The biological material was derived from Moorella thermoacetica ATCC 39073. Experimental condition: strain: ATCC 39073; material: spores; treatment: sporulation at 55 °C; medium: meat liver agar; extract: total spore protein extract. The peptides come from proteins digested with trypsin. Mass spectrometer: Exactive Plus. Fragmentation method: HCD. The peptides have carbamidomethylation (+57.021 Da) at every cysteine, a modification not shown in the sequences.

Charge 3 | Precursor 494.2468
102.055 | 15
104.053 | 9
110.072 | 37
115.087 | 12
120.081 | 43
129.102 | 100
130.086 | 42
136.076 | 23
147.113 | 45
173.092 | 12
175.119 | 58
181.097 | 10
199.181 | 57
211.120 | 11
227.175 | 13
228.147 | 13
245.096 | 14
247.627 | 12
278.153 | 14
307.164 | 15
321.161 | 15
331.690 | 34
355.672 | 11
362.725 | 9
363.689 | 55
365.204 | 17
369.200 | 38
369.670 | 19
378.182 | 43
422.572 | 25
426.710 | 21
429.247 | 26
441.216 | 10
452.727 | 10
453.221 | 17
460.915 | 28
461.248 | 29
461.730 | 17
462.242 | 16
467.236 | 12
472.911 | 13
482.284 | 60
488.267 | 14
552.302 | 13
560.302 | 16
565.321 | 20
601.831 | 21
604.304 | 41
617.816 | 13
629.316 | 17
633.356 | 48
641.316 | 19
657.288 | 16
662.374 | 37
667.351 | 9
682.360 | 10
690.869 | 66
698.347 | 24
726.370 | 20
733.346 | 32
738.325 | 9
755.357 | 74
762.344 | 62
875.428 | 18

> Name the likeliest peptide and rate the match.
ARHEFNPM(+15.99)LGHR
ID confidence: 99%

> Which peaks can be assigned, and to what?
m/z 102.06: imm E
m/z 104.05: imm M
m/z 110.07: imm H
m/z 120.08: imm F
m/z 175.12: y1
m/z 211.12: b2-17
m/z 228.15: b2
m/z 247.63: b4^2+
m/z 321.16: b5^2+
m/z 331.69: y6-64^2+
m/z 363.69: y6^2+
m/z 365.20: b3
m/z 369.20: y3
m/z 369.67: b6-17^2+
m/z 378.18: b6^2+
m/z 426.71: b7^2+
m/z 472.91: precursor-64^3+
m/z 482.28: y4
m/z 565.32: y5-64
m/z 629.32: y5
m/z 641.32: b5
m/z 662.37: y6-64
m/z 726.37: y6
m/z 738.33: b6-17
m/z 755.36: b6